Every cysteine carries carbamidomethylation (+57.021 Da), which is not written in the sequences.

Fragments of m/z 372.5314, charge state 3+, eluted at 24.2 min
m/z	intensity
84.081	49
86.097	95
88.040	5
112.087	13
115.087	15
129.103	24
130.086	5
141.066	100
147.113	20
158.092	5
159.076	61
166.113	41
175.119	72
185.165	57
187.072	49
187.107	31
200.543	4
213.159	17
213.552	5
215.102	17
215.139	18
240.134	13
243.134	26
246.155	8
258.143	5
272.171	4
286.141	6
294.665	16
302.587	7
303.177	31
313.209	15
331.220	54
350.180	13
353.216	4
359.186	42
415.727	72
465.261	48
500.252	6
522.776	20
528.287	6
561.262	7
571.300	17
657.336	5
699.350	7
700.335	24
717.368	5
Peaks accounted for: y1 at 175.119, y2 at 331.220, y2^2 at 166.113, y5^2 at 294.665, y6 at 717.368, y6^2 at 359.186, y7^2 at 415.727, y8^2 at 465.261, y9^2 at 522.776, b2 at 187.072, b3 at 286.141, y1-17 at 158.092, y2-18 at 313.209, y4-17 at 500.252, y5-17 at 571.300, y6-18 at 699.350, y6-17 at 700.335, y6-18^2 at 350.180, a2 at 159.076, a3 at 258.143, int VI-28 at 185.165, int DV-28 at 187.107, int VI at 213.159, int DV at 215.102, int IE-28 at 215.139, int IE at 243.134, immonium L/I at 86.097, immonium D at 88.040, immonium R-17 at 112.087
Interpretation: ADVIEAADRR - confident, 99%
Modified residues: none; Chemical formula: C45H78N16O17; Theoretical neutral mass: 1114.5731 Da; Error: -0.6 ppm; Share of listed intensity explained: 74%; Backbone bonds with an ion: 7 of 9; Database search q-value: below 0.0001; Residues the ladder does not order: A6-D8

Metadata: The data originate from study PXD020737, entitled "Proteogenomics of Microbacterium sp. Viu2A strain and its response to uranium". Organism(s): Microbacterium sp. Sample conditions: strain: Viu2A. The digest was prepared with trypsin. The instrument was Q Exactive HF.